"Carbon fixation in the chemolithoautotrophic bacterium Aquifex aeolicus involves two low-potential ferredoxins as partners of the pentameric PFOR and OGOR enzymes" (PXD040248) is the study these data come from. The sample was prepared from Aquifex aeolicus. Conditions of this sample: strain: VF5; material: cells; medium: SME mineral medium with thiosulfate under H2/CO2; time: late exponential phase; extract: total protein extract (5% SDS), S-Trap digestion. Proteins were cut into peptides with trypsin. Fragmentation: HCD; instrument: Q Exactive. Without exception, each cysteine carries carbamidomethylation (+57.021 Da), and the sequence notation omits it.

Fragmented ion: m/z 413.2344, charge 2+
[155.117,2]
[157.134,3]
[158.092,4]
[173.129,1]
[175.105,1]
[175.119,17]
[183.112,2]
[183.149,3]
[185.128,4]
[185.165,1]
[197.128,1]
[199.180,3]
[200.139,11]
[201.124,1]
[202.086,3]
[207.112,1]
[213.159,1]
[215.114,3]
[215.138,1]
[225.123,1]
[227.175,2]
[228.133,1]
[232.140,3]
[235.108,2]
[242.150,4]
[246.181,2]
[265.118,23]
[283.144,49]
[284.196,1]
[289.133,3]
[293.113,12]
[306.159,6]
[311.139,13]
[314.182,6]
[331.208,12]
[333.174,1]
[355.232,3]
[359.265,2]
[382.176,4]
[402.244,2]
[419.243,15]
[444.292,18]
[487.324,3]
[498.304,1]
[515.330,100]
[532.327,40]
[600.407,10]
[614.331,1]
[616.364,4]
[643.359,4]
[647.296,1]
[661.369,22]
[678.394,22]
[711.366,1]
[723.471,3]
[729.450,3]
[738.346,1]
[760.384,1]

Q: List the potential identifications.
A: FYAIVGR (confidence 0.99)

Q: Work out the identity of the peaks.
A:
| m/z | ion |
|---|---|
| 157.134 | internal AI-CO |
| 158.092 | y1-NH3 |
| 175.119 | y1 |
| 185.128 | internal AI |
| 185.165 | internal IV-CO |
| 207.112 | internal YA-CO |
| 213.159 | internal IV |
| 215.114 | y2-NH3 |
| 232.140 | y2 |
| 235.108 | internal YA |
| 283.144 | a2 |
| 284.196 | internal AIV |
| 311.139 | b2 |
| 314.182 | y3-NH3 |
| 331.208 | y3 |
| 382.176 | b3 |
| 444.292 | y4 |
| 498.304 | y5-NH3 |
| 515.330 | y5 |
| 661.369 | y6-NH3 |
| 678.394 | y6 |